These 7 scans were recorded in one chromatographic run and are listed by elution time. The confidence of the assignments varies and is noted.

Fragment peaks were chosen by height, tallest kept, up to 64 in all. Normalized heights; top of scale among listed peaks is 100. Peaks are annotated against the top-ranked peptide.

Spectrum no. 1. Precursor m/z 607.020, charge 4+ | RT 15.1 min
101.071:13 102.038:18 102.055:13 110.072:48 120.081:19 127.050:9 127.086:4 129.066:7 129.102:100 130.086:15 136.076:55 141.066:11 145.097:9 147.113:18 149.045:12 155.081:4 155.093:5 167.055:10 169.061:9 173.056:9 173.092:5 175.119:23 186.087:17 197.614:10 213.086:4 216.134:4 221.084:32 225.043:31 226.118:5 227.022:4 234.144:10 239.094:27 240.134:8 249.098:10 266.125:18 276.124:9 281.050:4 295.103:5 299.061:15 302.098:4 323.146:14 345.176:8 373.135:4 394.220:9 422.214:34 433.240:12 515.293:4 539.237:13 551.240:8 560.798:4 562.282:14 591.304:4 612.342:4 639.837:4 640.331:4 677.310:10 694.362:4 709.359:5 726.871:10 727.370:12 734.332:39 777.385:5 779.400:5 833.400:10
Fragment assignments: y1 147.113; y2 234.144; y4 433.240; y5 562.282; y6 677.310; y7 734.332; y8 833.400; b2 266.125; b3 323.146; b4 422.214; y1-H2O 129.102; y1-NH3 130.086; y2-H2O 216.134; y3-NH3 345.176; y3-NH3^2 173.092; b2-NH3 249.098; a4 394.220; GDE internal 302.098; GDEA internal 373.135; Imm-Q 101.071; Imm-E 102.055; Imm-H 110.072; Imm-Y 136.076
Assignment: HQGVMVGMGQ(+0.98)KDC(+57.02)YVGDEAQSK
Posterior probability: 90%
Other candidates: HQGVMVGMGQKDC(+57.02)YVGDEAQSK at M+1, 10%
The extra dalton could be deamidation or an isotope peak.

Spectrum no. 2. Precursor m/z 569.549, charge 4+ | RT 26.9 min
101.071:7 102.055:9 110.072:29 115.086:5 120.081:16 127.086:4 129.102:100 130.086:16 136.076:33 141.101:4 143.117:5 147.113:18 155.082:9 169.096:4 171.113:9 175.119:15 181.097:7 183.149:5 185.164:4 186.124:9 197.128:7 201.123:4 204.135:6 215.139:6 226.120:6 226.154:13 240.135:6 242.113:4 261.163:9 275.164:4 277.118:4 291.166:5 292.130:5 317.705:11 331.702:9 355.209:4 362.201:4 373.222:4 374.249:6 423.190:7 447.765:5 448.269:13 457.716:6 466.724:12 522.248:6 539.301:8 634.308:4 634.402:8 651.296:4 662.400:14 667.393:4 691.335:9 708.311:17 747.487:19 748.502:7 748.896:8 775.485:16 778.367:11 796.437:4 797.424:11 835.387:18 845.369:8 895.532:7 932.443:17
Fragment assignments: y1 147.113; y2 204.135; y3 291.166; y6 522.248; y7 651.296; y8 708.311; y9 845.369; y9^2 423.190; b2 226.154; y1-H2O 129.102; y1-NH3 130.086; y2-H2O 186.124; PKF internal 373.222; Imm-E 102.055; Imm-H 110.072; Imm-F 120.081
Assignment: KPKFELGKLM(+15.99)ELHGEGSSSGK
Posterior probability: 90%

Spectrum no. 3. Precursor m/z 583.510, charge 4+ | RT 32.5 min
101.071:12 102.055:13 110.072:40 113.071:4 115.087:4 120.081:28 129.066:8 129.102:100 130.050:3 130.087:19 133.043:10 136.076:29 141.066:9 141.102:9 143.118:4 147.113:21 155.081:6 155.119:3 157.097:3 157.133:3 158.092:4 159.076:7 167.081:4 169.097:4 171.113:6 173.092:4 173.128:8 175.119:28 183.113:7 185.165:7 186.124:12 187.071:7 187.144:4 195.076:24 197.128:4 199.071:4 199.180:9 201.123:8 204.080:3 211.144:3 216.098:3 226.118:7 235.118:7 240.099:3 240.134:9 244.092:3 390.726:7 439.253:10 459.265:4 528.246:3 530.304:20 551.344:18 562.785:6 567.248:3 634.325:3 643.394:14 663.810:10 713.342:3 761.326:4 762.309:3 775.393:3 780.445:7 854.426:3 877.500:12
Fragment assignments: y1 175.119; y4 459.265; y5 530.304; y6 643.394; y7 780.445; y7^2 390.726; y8 877.500; y8^2 439.253; y10^2 562.785; y12^2 663.810; y13^2 713.342; y1-NH3 158.092; Imm-E 102.055; Imm-H 110.072; Imm-C(cam) 133.043
Assignment: (+43.01)-Q(+0.98)MEKDETVSDC(+57.02)SPHIANIGR
Posterior probability: 60%
Other candidates: (+43.01)-QMEKDETVSDC(+57.02)SPHIANIGR at M+1, 30%
The extra dalton could be deamidation or an isotope peak.

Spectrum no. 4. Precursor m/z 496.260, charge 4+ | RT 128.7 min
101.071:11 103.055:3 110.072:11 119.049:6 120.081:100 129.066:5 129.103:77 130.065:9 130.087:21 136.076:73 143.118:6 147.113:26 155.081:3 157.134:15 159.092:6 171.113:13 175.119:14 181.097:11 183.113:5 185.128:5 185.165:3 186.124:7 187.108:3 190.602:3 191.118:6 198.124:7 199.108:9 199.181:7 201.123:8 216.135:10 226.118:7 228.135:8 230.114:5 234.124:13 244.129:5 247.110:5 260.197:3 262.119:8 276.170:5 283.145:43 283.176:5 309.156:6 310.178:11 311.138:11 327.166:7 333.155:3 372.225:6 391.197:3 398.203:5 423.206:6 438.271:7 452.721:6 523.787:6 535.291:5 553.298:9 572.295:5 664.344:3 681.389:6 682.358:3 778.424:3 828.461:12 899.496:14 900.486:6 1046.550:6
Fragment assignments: y1 147.113; y2 310.178; y3 438.271; y4 553.298; y5 681.389; y6 828.461; y7 899.496; y8^2 523.787; b2 311.138; y1-H2O 129.103; y1-NH3 130.087; y4-H2O 535.291; y9-NH3^2 572.295; y13-H2O^2 778.424; y15-H2O^2 900.486; a2 283.145; AL-CO internal 157.134; PT-CO internal 171.113; PT-H2O internal 181.097; AL internal 185.128; PT internal 199.108; KD-CO internal 216.135; LN internal 228.135; TQ internal 230.114; NF-CO internal 234.124; KD internal 244.129; NF internal 262.119; FK internal 276.170; PTQ-H2O internal 309.156; PTQ internal 327.166; NFA internal 333.155; KDK internal 372.225; FKD internal 391.197; PTQA internal 398.203; Imm-Q 101.071; Imm-F 120.081; Imm-Y 136.076
Assignment: YFPTQALNFAFKDKYK at M+1
Posterior probability: 80%
Other candidates: YFPTQALN(+0.98)FAFKDKYK, 5%

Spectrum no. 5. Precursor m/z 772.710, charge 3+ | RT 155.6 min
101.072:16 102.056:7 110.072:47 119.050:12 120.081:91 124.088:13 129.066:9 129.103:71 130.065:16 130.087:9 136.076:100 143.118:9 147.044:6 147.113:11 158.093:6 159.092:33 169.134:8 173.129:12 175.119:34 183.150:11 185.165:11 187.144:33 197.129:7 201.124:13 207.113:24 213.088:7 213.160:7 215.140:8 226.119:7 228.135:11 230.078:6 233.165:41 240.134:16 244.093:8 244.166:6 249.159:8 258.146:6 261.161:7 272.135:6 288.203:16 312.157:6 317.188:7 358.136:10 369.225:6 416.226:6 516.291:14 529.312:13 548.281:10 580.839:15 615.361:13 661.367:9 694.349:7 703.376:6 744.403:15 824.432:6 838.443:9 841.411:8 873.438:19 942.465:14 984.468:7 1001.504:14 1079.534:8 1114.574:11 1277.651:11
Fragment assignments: y1 175.119; y4 516.291; y5 615.361; y6 744.403; y7 873.438; y8 1001.504; y10 1277.651; y11^2 703.376; b2 261.161; y1-NH3 158.093; y2-NH3 272.135; y8-NH3 984.468; a2 233.165; Imm-Q 101.072; Imm-E 102.056; Imm-F 120.081; Imm-Y 136.076
Assignment: FIN(+0.98)DQYEKYLQEEVNINR
Posterior probability: 70%
Other candidates: FINDQ(+0.98)YEKYLQEEVNINR, 30%
The peaks do not settle the modification site.

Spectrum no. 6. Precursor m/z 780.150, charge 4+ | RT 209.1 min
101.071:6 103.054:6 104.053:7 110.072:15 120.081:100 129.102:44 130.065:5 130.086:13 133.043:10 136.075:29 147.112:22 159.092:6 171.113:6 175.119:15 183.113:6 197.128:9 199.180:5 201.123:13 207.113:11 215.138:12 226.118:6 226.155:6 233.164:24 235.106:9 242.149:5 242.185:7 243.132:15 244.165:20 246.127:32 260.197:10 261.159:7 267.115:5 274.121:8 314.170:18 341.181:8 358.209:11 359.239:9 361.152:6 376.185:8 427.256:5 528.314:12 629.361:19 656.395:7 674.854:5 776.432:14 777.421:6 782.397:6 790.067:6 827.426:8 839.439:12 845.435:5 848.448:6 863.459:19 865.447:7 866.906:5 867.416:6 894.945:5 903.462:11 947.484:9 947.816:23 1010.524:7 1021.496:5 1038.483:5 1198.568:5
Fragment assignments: y1 147.112; y2 244.165; y3 358.209; y5 528.314; y6 629.361; y7 776.432; y8 863.459; y9 1010.524; b2 243.132; b3 314.170; b4 427.256; b6 656.395; b12^2 674.854; b15^2 839.439; b16^2 903.462; y1-H2O 129.102; y1-NH3 130.086; y2-H2O 226.155; y3-NH3 341.181; b16-NH3^2 894.945; a2 215.138; IG internal 171.113; FS-CO internal 207.113; FS internal 235.106; QI internal 242.149; LK internal 242.185; Imm-Q 101.071; Imm-M 104.053; Imm-H 110.072; Imm-F 120.081; Imm-W 159.092
Assignment: LEALKTPGTWNHITDQIGMFSFTGLNPK at M+1
Posterior probability: 80%
Other candidates: LEALKTPGTWNHITDQ(+0.98)IGMFSFTGLNPK, 10%
The extra dalton could be deamidation or an isotope peak.

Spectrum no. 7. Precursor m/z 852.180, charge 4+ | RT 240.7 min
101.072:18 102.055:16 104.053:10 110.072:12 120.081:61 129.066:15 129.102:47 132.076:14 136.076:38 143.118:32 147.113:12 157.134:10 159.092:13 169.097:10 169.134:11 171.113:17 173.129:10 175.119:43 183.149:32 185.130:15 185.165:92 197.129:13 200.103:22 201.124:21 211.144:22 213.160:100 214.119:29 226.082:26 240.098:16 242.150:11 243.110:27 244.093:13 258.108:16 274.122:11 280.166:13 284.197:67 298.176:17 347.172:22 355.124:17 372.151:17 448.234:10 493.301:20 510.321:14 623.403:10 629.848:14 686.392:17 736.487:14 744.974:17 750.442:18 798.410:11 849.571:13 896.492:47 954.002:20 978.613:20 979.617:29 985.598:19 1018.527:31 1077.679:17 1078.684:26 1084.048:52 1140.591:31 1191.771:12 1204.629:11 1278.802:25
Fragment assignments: y1 175.119; y7 985.598; y7^2 493.301; y10^2 629.848; y11^2 686.392; y12^2 750.442; y14^2 896.492; y15^2 954.002; y16^2 1018.527; y17^2 1084.048; y18^2 1140.591; y19^2 1204.629; b2 213.160; b3 284.197; a2 185.165; AV-CO internal 143.118; LA-CO internal 157.134; AV internal 171.113; LA internal 185.130; QE-H2O internal 240.098; QL internal 242.150; N(+0.98)Q internal 244.093; QE internal 258.108; QEN internal 372.151; Imm-Q 101.072; Imm-E 102.055; Imm-M 104.053; Imm-Y 136.076; Imm-W 159.092
Assignment: VLAVN(+0.98)QENEQLMEDYEKLASDLLEWIRR
Posterior probability: 35%
Other candidates: VLAVNQEN(+0.98)EQLMEDYEKLASDLLEWIRR, 30%; VLAVNQ(+0.98)ENEQLMEDYEKLASDLLEWIRR, 15%
The peaks do not settle the modification site.

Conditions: The material is from Homo sapiens. The study profiles proteomes of primary human endothelial cells and fibroblasts activated with interleukin 1-beta, fractionated into secreted, cytoplasmic and nuclear proteins, to define cell type-specific inflammatory signatures. This dataset holds the cytoplasmic fraction of untreated (control) normal human dermal fibroblasts, with biological and technical replicates. Experimental condition: material: primary fibroblasts; treatment: untreated control; extract: cytoplasmic fraction; method: LC-MS/MS data-dependent, Q Exactive, label-free. Digestion: trypsin. Tandem mass spectra were obtained by HCD.